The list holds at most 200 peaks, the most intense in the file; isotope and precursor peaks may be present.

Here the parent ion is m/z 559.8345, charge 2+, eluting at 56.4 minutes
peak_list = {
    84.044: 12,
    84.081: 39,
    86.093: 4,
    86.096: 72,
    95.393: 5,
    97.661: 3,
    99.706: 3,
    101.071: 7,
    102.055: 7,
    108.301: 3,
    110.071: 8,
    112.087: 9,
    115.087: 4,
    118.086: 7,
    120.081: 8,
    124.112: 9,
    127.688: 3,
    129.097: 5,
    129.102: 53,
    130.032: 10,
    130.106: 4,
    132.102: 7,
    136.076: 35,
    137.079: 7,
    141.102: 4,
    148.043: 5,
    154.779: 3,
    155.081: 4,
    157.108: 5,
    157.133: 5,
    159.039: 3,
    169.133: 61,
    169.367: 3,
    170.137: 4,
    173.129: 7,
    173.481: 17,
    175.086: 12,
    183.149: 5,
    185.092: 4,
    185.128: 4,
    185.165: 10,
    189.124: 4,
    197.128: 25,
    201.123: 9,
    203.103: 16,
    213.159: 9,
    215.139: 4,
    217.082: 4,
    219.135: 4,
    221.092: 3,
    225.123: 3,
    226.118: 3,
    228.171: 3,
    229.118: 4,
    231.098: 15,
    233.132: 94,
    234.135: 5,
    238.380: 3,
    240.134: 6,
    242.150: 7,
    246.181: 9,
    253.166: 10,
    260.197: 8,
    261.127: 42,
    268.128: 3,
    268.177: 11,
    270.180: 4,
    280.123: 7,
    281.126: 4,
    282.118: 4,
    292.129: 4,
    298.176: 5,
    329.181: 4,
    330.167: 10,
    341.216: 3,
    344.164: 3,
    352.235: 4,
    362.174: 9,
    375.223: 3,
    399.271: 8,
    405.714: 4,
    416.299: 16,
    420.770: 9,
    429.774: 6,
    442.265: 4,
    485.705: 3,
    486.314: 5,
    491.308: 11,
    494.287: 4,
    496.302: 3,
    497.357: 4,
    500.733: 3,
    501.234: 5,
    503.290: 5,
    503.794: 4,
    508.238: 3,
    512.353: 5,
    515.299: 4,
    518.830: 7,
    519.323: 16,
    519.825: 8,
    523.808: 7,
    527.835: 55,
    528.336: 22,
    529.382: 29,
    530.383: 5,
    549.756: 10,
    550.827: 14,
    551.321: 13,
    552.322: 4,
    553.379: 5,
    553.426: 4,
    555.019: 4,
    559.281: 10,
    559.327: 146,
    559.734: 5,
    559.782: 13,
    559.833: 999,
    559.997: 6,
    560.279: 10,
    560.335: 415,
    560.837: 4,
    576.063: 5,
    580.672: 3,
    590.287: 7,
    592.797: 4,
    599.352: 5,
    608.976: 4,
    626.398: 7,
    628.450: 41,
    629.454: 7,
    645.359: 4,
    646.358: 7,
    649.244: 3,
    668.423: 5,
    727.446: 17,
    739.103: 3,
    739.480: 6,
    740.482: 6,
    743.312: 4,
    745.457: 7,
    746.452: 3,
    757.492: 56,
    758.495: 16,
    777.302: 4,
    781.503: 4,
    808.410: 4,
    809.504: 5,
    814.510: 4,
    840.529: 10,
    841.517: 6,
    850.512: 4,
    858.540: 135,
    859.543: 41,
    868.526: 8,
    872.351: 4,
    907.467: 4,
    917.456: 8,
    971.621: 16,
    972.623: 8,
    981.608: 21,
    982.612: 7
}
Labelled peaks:
- 559.833: p(2+)
- 560.335: p(2+) iso1
- 858.540: y7
- 233.132: a2
- 86.096: imm(L/I)
- 757.492: y6
- 527.835: p-CH4SO(2+)
- 261.127: b2
- 628.450: y5
- 859.543: y7 iso1
- 84.081: imm(K-NH3)
- 529.382: y4
- 197.128: b2-CH4SO
- 528.336: p-CH4SO(2+) iso1
- 203.103: TE-CO internal
- 971.621: y8
- 758.495: y6 iso1
- 416.299: y3
- 231.098: TE internal
- 550.827: p-H2O(2+)
- 551.321: p-NH3(2+)
- 84.044: imm(E-H2O)
- 185.165: VL-CO internal
- 330.167: TEV internal
- 840.529: y7-H2O
- 112.087: imm(R-NH3)
- 201.123: EV-CO internal
- 362.174: b3
- 420.770: y7-H2O(2+)
- 213.159: VL internal
- 399.271: y3-NH3
- 260.197: y2
- 972.623: y8 iso1
- 629.454: y5 iso1
- 132.102: y1
- 590.287: b5
- 102.055: imm(E)
- 429.774: y7(2+)
- 841.517: y7-NH3
- 739.480: y6-H2O
- 740.482: y6-H2O iso1
- 234.135: a2 iso1
- 298.176: b3-CH4SO
- 486.314: y8(2+)
- 530.383: y4 iso1
- 512.353: y4-NH3
- 229.118: EV internal
- 497.357: VLRK internal
- 494.287: b8(2+)
- 560.837: p(2+) iso2
- 215.139: LT internal
- 344.164: b3-H2O
Interpretation: M[+15.9949]LTEVLRKL (confidence 99%)
Mods: oxidation on M1
Molecular formula: C49H91N13O14S
Precursor error: +1.4 ppm
Explained intensity: 73%
Backbone bonds with an ion: 8 of 8
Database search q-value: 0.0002
Protein match: Intraflagellar transport protein 70B (IFT70B, Q8N4P2)
Residues: 385-393
Taxon: Homo sapiens
Measured neutral mass: 1117.654 Da
Order not shown by the fragments: none

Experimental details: Sample origin: Homo sapiens. Conditions of this sample: run type: fraction series; strain: SK-N-MC expressing HLA-A*02:01; material: cells; health: Ewing sarcoma; treatment: interferon gamma; dose: 100 IU/mL; time: 24 h; extract: HLA class I peptides (bb7.2 immunoprecipitation); fraction: 6. Keep in mind that nobody digested this sample with a protease before measuring it. Fragmentation by HCD; spectra measured on Orbitrap Fusion.